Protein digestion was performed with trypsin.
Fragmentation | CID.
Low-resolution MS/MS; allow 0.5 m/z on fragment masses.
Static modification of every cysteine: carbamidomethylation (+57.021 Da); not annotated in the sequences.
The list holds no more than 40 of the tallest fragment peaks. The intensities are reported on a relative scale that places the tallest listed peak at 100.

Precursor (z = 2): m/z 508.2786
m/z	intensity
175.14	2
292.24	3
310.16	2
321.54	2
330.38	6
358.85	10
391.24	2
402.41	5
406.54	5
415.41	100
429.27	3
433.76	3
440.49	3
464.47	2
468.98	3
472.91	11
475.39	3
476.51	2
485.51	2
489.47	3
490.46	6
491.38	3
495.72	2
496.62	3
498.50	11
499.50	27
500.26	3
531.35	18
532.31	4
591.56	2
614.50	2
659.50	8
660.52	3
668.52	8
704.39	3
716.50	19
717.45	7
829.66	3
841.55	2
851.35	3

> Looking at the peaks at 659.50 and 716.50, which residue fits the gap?
The spacing of 57.00 matches glycine (G), whose residue mass is 57.02.

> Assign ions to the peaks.
175.14 [y_1], 330.38 [y_5^2], 358.85 [y_6^2], 402.41 [y_3], 415.41 [y_7^2], 472.91 [y_8^2], 485.51 [b_5], 499.50 [precursor-18^2], 531.35 [y_4], 532.31 [y_4 isotope], 614.50 [b_6], 659.50 [y_5], 660.52 [y_5 isotope], 716.50 [y_6], 717.45 [y_6 isotope], 829.66 [y_7], 841.55 [b_8]

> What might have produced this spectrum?
ADLGKENIR (99%)

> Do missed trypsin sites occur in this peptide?
1, on the C-terminal side of K5.

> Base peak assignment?
It is y_7^2 at m/z 415.41: the last 7 residues (LGKENIR), charge 2+.

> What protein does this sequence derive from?
Enoyl-[acyl-carrier-protein] reductase [NADH] FabI (fabI, P54616), residues 177 to 185.

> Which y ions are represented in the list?
y1, y3, y4, y5, y6, y7 and y8.